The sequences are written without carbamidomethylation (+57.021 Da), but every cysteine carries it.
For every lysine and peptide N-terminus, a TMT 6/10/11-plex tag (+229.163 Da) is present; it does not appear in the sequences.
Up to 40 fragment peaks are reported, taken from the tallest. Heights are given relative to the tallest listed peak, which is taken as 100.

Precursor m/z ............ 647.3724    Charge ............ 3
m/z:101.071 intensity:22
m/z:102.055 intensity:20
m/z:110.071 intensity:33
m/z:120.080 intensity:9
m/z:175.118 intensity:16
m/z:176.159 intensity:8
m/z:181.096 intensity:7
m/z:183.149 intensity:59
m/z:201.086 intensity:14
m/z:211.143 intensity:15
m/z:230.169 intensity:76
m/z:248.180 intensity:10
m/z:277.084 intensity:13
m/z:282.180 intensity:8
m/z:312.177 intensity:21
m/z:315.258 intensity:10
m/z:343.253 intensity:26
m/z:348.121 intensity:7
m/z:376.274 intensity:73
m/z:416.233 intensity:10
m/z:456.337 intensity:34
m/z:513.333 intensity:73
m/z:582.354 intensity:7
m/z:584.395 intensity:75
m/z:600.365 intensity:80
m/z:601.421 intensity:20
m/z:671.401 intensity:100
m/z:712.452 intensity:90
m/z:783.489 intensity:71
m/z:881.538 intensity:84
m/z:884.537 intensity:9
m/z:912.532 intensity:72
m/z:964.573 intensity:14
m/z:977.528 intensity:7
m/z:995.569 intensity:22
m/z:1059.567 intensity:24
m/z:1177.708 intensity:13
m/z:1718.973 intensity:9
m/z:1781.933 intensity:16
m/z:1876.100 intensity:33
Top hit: ILQQAEM[Oxidation]PIASHK (99%)
PTMs: oxidation on M7
Error: -0.7 ppm
Share of listed intensity explained: 86%
From protein: Peptidase S1 domain-containing protein (NEMVEDRAFT_v1g83864, A7RJF4)
Residues: 146-158
Ion assignments: 101.071: Imm-Q, 102.055: Imm-E, 110.071: Imm-H, 183.149: int(PI-CO), 201.086: int(AE), 211.143: int(PI), 230.169: whole tag, 277.084: int(EM[Oxidation]), 282.180: int(PIA), 315.258: a1, 343.253: b1, 348.121: int(AEM[Oxidation]), 376.274: y1, 456.337: b2, 513.333: y2, 582.354: y3-H2O, 584.395: b3, 600.365: y3, 671.401: y4, 712.452: b4, 783.489: b5, 881.538: y6, 884.537: a6, 912.532: b6, 964.573: y7-CH4SO, 995.569: b7-CH4SO, 1059.567: b7

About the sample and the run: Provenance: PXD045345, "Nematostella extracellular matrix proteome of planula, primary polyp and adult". The sample derives from Nematostella vectensis. Sample details: material: decellularized mesoglea (extracellular matrix). The digesting enzyme was trypsin. The spectra were recorded on Q Exactive.